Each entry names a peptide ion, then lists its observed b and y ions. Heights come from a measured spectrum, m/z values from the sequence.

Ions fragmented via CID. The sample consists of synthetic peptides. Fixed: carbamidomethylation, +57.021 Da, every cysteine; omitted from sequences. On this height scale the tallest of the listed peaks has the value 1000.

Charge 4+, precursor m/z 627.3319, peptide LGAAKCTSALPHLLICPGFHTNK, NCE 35
Mz:216.115, intensity:17, ann:y5+++; Mz:235.122, intensity:133, ann:y6+++; Mz:242.150, intensity:67, ann:b3; Mz:250.135, intensity:33, ann:y4++; Mz:261.156, intensity:67, ann:y2; Mz:267.473, intensity:50, ann:y7+++; Mz:301.160, intensity:33, ann:b6++; Mz:313.187, intensity:67, ann:b4; Mz:320.817, intensity:17, ann:y8+++; Mz:351.684, intensity:33, ann:b7++;
Mz:352.180, intensity:50, ann:y6++; Mz:358.511, intensity:67, ann:y9+++; Mz:362.203, intensity:83, ann:y3; Mz:395.200, intensity:33, ann:b8++; Mz:396.206, intensity:50, ann:y10+++; Mz:400.706, intensity:333, ann:y7++; Mz:403.213, intensity:50, ann:b12+++; Mz:430.718, intensity:83, ann:b9++; Mz:433.901, intensity:50, ann:y11+++; Mz:441.282, intensity:150, ann:b5;
Mz:478.603, intensity:167, ann:b14+++; Mz:479.587, intensity:150, ann:y12+++; Mz:480.721, intensity:167, ann:y8++; Mz:487.260, intensity:117, ann:b10++; Mz:499.262, intensity:300, ann:y4; Mz:511.938, intensity:733, ann:y13+++; Mz:516.297, intensity:117, ann:b15+++; Mz:535.787, intensity:167, ann:b11++; Mz:537.263, intensity:133, ann:y9++; Mz:549.633, intensity:217, ann:y14+++;
Mz:569.641, intensity:383, ann:b16+++; Mz:573.312, intensity:217, ann:y15+++; Mz:593.805, intensity:283, ann:y10++; Mz:601.313, intensity:367, ann:b6; Mz:602.322, intensity:333, ann:y16+++; Mz:604.316, intensity:467, ann:b12++; Mz:620.999, intensity:83, ann:b18+++; Mz:636.005, intensity:50, ann:y17+++; Mz:646.331, intensity:267, ann:y5; Mz:650.348, intensity:200, ann:y11++;
Mz:660.858, intensity:433, ann:b13++; Mz:670.022, intensity:200, ann:b19+++; Mz:689.349, intensity:183, ann:y18+++; Mz:702.360, intensity:150, ann:b7; Mz:703.352, intensity:333, ann:y6; Mz:715.708, intensity:317, ann:b20+++; Mz:717.400, intensity:900, ann:b14++; Mz:718.877, intensity:433, ann:y12++; Mz:732.047, intensity:367, ann:y19+++; Mz:749.391, intensity:300, ann:b21+++;
Mz:755.726, intensity:433, ann:y20+++; Mz:767.403, intensity:767, ann:y13++; Mz:773.942, intensity:783, ann:b15++; Mz:779.405, intensity:283, ann:y21+++; Mz:787.405, intensity:300, ann:b22+++; Mz:789.392, intensity:167, ann:b8; Mz:798.412, intensity:417, ann:y22+++; Mz:800.405, intensity:1000, ann:y7; Mz:823.945, intensity:200, ann:y14++; Mz:853.958, intensity:550, ann:b16++;
Mz:859.464, intensity:133, ann:y15++; Mz:860.429, intensity:350, ann:b9; Mz:902.980, intensity:50, ann:y16++; Mz:930.995, intensity:217, ann:b18++; Mz:953.504, intensity:67, ann:y17++; Mz:960.436, intensity:183, ann:y8; Mz:973.514, intensity:367, ann:b10; Mz:1004.529, intensity:150, ann:b19++; Mz:1033.519, intensity:50, ann:y18++; Mz:1070.566, intensity:17, ann:b11;
Mz:1073.520, intensity:50, ann:y9; Mz:1123.582, intensity:17, ann:b21++; Mz:1186.604, intensity:50, ann:y10

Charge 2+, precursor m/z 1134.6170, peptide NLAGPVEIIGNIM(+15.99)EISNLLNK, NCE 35
Mz:356.193, intensity:30, ann:b4; Mz:374.240, intensity:40, ann:y3; Mz:487.324, intensity:60, ann:y4; Mz:595.826, intensity:20, ann:y10++; Mz:601.367, intensity:90, ann:y5; Mz:652.848, intensity:20, ann:y11++; Mz:681.357, intensity:40, ann:b7; Mz:688.399, intensity:290, ann:y6; Mz:737.900, intensity:50, ann:y13++; Mz:794.441, intensity:110, ann:b8;
Mz:801.483, intensity:190, ann:y7; Mz:907.525, intensity:130, ann:b9; Mz:908.498, intensity:250, ann:y16++; Mz:930.525, intensity:220, ann:y8; Mz:957.024, intensity:180, ann:y17++; Mz:964.546, intensity:40, ann:b10; Mz:985.535, intensity:300, ann:y18++; Mz:1021.054, intensity:350, ann:y19++; Mz:1077.561, intensity:300, ann:y9; Mz:1078.589, intensity:370, ann:b11;
Mz:1190.645, intensity:70, ann:y10; Mz:1191.673, intensity:110, ann:b12; Mz:1304.688, intensity:250, ann:y11; Mz:1338.709, intensity:60, ann:b13; Mz:1361.709, intensity:1000, ann:y12; Mz:1467.751, intensity:60, ann:b14; Mz:1474.793, intensity:360, ann:y13; Mz:1580.835, intensity:180, ann:b15; Mz:1587.877, intensity:290, ann:y14; Mz:1667.867, intensity:70, ann:b16;
Mz:1716.920, intensity:160, ann:y15; Mz:1781.910, intensity:20, ann:b17; Mz:1894.994, intensity:60, ann:b18; Mz:1913.041, intensity:60, ann:y17

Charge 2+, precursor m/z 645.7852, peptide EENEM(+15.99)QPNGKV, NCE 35
Mz:303.203, intensity:153, ann:y3; Mz:395.200, intensity:28, ann:y7++; Mz:417.246, intensity:69, ann:y4; Mz:514.298, intensity:1000, ann:y5; Mz:516.743, intensity:167, ann:y9++; Mz:587.246, intensity:83, ann:b10++; Mz:649.213, intensity:56, ann:b5; Mz:777.272, intensity:347, ann:b6; Mz:789.392, intensity:83, ann:y7; Mz:918.435, intensity:83, ann:y8;
Mz:988.368, intensity:97, ann:b8; Mz:1045.389, intensity:56, ann:b9

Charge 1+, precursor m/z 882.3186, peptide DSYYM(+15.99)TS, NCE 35
Mz:354.133, intensity:60, ann:y3; Mz:517.196, intensity:170, ann:y4; Mz:529.193, intensity:90, ann:b4; Mz:676.228, intensity:620, ann:b5; Mz:680.260, intensity:160, ann:y5; Mz:767.292, intensity:150, ann:y6; Mz:777.276, intensity:1000, ann:b6

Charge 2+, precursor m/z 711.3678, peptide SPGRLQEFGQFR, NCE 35
Mz:242.114, intensity:14, ann:b3; Mz:322.187, intensity:54, ann:y2; Mz:398.215, intensity:122, ann:b4; Mz:450.246, intensity:41, ann:y3; Mz:458.238, intensity:27, ann:b8++; Mz:486.749, intensity:27, ann:b9++; Mz:507.267, intensity:162, ann:y4; Mz:511.299, intensity:54, ann:b5; Mz:550.778, intensity:41, ann:b10++; Mz:590.815, intensity:135, ann:y9++;
Mz:619.325, intensity:473, ann:y10++; Mz:624.312, intensity:54, ann:b11++; Mz:639.357, intensity:162, ann:b6; Mz:654.336, intensity:1000, ann:y5; Mz:667.852, intensity:108, ann:y11++; Mz:768.400, intensity:729, ann:b7; Mz:783.378, intensity:189, ann:y6; Mz:911.437, intensity:243, ann:y7; Mz:915.468, intensity:176, ann:b8; Mz:972.490, intensity:95, ann:b9;
Mz:1024.521, intensity:432, ann:y8; Mz:1100.548, intensity:189, ann:b10; Mz:1247.617, intensity:203, ann:b11

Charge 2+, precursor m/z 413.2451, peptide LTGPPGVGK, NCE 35
Mz:204.134, intensity:20, ann:y2; Mz:215.139, intensity:370, ann:b2; Mz:306.179, intensity:50, ann:y7++; Mz:356.703, intensity:70, ann:y8++; Mz:457.277, intensity:20, ann:y5; Mz:554.330, intensity:70, ann:y6; Mz:611.351, intensity:1000, ann:y7; Mz:622.356, intensity:20, ann:b7; Mz:712.399, intensity:80, ann:y8

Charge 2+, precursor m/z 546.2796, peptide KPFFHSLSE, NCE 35
Mz:226.155, intensity:40, ann:b2; Mz:235.092, intensity:190, ann:y2; Mz:260.650, intensity:50, ann:b4++; Mz:286.637, intensity:20, ann:y5++; Mz:329.179, intensity:30, ann:b5++; Mz:348.177, intensity:20, ann:y3; Mz:360.172, intensity:10, ann:y6++; Mz:373.223, intensity:100, ann:b3; Mz:429.237, intensity:120, ann:b7++; Mz:433.706, intensity:20, ann:y7++;
Mz:435.209, intensity:40, ann:y4; Mz:472.753, intensity:410, ann:b8++; Mz:482.232, intensity:150, ann:y8++; Mz:520.292, intensity:120, ann:b4; Mz:572.267, intensity:70, ann:y5; Mz:657.351, intensity:140, ann:b5; Mz:719.336, intensity:70, ann:y6; Mz:744.383, intensity:1000, ann:b6; Mz:857.467, intensity:240, ann:b7; Mz:866.404, intensity:60, ann:y7;
Mz:944.499, intensity:100, ann:b8; Mz:963.457, intensity:180, ann:y8

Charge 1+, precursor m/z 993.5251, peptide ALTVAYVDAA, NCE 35
Mz:456.282, intensity:37, ann:b5; Mz:538.251, intensity:93, ann:y5; Mz:609.288, intensity:74, ann:y6; Mz:619.345, intensity:222, ann:b6; Mz:708.356, intensity:37, ann:y7; Mz:718.413, intensity:463, ann:b7; Mz:809.404, intensity:37, ann:y8; Mz:833.440, intensity:556, ann:b8; Mz:904.477, intensity:1000, ann:b9; Mz:922.488, intensity:19, ann:y9

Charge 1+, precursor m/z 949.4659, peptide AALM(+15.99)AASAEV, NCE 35
Mz:403.201, intensity:30, ann:b4; Mz:474.238, intensity:20, ann:b5; Mz:545.275, intensity:150, ann:b6; Mz:547.272, intensity:30, ann:y6; Mz:632.307, intensity:100, ann:b7; Mz:694.308, intensity:40, ann:y7; Mz:703.344, intensity:350, ann:b8; Mz:807.392, intensity:60, ann:y8; Mz:832.387, intensity:1000, ann:b9; Mz:878.429, intensity:20, ann:y9

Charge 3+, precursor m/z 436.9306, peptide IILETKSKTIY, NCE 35
Mz:182.081, intensity:10, ann:y1; Mz:227.175, intensity:50, ann:b2; Mz:420.745, intensity:60, ann:y7++; Mz:469.302, intensity:10, ann:b4; Mz:507.813, intensity:80, ann:b9++; Mz:541.808, intensity:1000, ann:y9++; Mz:564.355, intensity:10, ann:b10++; Mz:598.350, intensity:120, ann:y10++; Mz:611.340, intensity:10, ann:y5

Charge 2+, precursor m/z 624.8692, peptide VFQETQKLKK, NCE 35
Mz:247.144, intensity:227, ann:b2; Mz:275.208, intensity:182, ann:y2; Mz:373.250, intensity:91, ann:y6++; Mz:375.203, intensity:227, ann:b3; Mz:388.292, intensity:136, ann:y3; Mz:437.771, intensity:45, ann:y7++; Mz:501.801, intensity:682, ann:y8++; Mz:504.245, intensity:455, ann:b4; Mz:516.387, intensity:227, ann:y4; Mz:551.816, intensity:318, ann:b9++;
Mz:575.335, intensity:1000, ann:y9++; Mz:605.293, intensity:136, ann:b5; Mz:644.445, intensity:91, ann:y5; Mz:733.352, intensity:182, ann:b6; Mz:745.493, intensity:955, ann:y6; Mz:861.446, intensity:227, ann:b7; Mz:874.536, intensity:682, ann:y7; Mz:974.531, intensity:955, ann:b8; Mz:1002.594, intensity:500, ann:y8; Mz:1102.625, intensity:682, ann:b9

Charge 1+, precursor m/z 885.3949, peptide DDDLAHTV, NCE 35
Mz:356.193, intensity:210, ann:y3; Mz:427.230, intensity:30, ann:y4; Mz:459.172, intensity:10, ann:b4; Mz:530.209, intensity:60, ann:b5; Mz:540.314, intensity:120, ann:y5; Mz:655.341, intensity:120, ann:y6; Mz:667.268, intensity:700, ann:b6; Mz:768.316, intensity:1000, ann:b7; Mz:770.368, intensity:110, ann:y7